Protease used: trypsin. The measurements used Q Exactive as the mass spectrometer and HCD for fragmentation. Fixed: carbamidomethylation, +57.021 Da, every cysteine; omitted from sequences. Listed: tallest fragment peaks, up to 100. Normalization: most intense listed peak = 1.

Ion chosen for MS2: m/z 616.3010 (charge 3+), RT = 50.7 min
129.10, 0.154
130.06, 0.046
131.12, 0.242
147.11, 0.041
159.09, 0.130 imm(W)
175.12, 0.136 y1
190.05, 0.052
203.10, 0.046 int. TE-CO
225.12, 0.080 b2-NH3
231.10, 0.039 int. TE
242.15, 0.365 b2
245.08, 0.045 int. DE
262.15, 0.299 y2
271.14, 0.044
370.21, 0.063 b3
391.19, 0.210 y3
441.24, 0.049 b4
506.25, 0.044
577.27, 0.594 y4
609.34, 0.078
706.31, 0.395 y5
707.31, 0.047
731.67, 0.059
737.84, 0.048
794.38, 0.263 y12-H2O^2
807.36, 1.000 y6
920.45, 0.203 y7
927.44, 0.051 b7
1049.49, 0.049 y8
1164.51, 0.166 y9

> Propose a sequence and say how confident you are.
LQQAK(gg)DEITEWESR (confidence 0.99)

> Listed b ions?
b2, b3, b4 and b7.

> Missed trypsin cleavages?
None present.